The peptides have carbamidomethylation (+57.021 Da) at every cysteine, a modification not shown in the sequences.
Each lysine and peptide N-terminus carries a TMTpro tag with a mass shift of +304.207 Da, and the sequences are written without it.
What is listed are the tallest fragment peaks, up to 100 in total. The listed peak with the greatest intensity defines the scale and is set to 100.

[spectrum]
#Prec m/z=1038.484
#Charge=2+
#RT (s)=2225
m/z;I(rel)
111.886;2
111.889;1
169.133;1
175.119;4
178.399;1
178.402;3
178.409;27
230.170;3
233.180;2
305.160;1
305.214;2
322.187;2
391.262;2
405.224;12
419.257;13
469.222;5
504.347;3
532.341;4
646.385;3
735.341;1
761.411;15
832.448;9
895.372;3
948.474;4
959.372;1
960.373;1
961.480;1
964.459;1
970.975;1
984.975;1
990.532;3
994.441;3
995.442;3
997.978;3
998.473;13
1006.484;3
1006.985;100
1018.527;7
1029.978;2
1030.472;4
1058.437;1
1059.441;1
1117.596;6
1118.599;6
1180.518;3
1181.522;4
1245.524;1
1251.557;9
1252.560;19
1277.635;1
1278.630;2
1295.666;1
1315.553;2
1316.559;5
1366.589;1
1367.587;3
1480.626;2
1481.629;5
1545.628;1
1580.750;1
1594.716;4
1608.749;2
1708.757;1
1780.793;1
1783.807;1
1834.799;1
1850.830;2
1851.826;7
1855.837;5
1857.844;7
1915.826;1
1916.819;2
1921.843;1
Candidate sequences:
1) NINDAWVCTNDM[Oxidation]FR (99%)
Theoretical neutral mass: 2074.9525 Da
Explained intensity: 35%
Backbone bonds with an ion: 11 of 13
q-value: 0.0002
Peak assignments:
m/z 175.119: y1
m/z 322.187: y2
m/z 469.222: y3
m/z 959.372: y7
m/z 1058.437: y8
m/z 1315.553: y10
m/z 419.257: b1
m/z 532.341: b2
m/z 646.385: b3
m/z 761.411: b4
m/z 832.448: b5
m/z 1018.527: b6
m/z 1117.596: b7
m/z 1277.635: b8
m/z 305.160: y2-NH3
m/z 405.224: y3-CH4SO
m/z 735.341: y6-CH4SO
m/z 895.372: y7-CH4SO
m/z 994.441: y8-CH4SO
m/z 1180.518: y9-CH4SO
m/z 1251.557: y10-CH4SO
m/z 1366.589: y11-CH4SO
m/z 1480.626: y12-CH4SO
m/z 391.262: a1
m/z 504.347: a2
m/z 990.532: a6
m/z 1006.484: precursor-CH4SO^2+
m/z 1029.978: precursor-NH3^2+
m/z 305.214: whole tag
m/z 960.373: y7 isotope
m/z 1030.472: precursor-NH3^2+ isotope
m/z 1059.441: y8 isotope
m/z 1118.599: b7 isotope
m/z 1278.630: b8 isotope

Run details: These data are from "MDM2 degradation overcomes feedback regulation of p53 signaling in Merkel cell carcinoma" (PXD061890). The origin of the sample is Homo sapiens. Proteins were digested with trypsin. Instrument: Orbitrap Fusion Lumos, HCD.